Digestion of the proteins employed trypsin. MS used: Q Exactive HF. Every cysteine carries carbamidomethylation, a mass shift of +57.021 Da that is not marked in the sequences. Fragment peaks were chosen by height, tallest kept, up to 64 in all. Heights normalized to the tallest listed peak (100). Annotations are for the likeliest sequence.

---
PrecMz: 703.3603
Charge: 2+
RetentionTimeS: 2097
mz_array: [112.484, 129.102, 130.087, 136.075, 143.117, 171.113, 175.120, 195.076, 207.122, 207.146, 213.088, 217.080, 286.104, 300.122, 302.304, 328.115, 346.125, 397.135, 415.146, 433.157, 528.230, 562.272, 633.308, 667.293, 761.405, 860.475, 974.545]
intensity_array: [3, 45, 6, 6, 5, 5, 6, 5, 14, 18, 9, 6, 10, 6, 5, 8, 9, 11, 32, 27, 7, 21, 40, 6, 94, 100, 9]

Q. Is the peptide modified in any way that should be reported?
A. Yes (acetylation on the N-terminus).

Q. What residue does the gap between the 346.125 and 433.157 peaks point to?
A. The gap is 87.032, which matches serine (S), residue mass 87.032.

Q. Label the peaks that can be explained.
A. 175.120 y_1, 562.272 y_4, 633.308 y_5, 761.405 y_6, 860.475 y_7, 346.125 b_3, 433.157 b_4, 213.088 b_2-H2O, 328.115 b_3-H2O, 415.146 b_4-H2O, 528.230 b_5-H2O, 217.080 internal-TD

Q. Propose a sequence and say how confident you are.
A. {"[Acetyl]-STDSIVKASNWR": 0.99}

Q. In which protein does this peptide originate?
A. Large ribosomal subunit protein eL14A (RPL14A, P36105), residues 2 to 13; it is shared, with other genes numbering 1.

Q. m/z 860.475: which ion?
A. m/z: 860.475 | Ion: y_7 | Description: the last 7 residues (VKASNWR), charge 1+

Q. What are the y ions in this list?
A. y1, y4, y5, y6 and y7.

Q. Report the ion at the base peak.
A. It is y_7 at m/z 860.475: the last 7 residues (VKASNWR), charge 1+.